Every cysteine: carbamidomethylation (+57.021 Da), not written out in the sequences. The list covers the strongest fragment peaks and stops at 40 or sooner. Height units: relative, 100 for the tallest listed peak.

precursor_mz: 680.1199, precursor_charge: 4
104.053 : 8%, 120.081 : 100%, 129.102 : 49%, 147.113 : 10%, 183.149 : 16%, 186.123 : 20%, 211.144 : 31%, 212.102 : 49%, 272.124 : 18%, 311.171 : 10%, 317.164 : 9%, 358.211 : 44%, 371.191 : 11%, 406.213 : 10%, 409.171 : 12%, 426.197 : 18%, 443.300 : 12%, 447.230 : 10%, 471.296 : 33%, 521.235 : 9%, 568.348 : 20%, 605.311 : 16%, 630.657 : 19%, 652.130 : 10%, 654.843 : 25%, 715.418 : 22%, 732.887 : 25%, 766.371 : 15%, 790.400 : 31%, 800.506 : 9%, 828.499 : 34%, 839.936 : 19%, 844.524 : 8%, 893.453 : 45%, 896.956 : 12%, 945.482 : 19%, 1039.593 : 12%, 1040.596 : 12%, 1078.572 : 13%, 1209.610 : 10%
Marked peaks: 120.08: imm(F), 212.10: PN internal, 129.10: y1-H2O, 893.45: y7, 358.21: PIF internal, 828.50: b7, 471.30: b4, 790.40: y14++, 211.14: b2, 732.89: y13++, 654.84: y11++, 715.42: PIFPLF internal, 568.35: b5, 186.12: GK internal, 945.48: y17++, 630.66: y17+++, 839.94: y15++, 426.20: PNVD internal, 272.12: VDG internal, 605.31: y10++, 183.15: a2, 1078.57: y9, 896.96: y16++, 443.30: a4, 1040.60: b9 isotope, 1039.59: b9, 371.19: VDGV internal, 1209.61: y10, 447.23: y7++, 147.11: y1, 406.21: y3, 311.17: PNV internal, 800.51: a7, 317.16: MGK internal, 521.24: y4, 104.05: imm(M)
Best hit: IPIFPLFPNVDGVVMGKPFKDMQK
Match confidence: 0.98
Formula: C129H201N29O31S2
Theoretical neutral mass: 2716.4485 Da
Bonds covered: 15 of 23
Taxon: Homo sapiens
Measured neutral mass: 2716.450 Da

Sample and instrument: Species sampled: Homo sapiens. Recorded for this sample: material: ejaculated spermatozoa. Digestion enzyme: trypsin. Note that fragmentation was by HCD.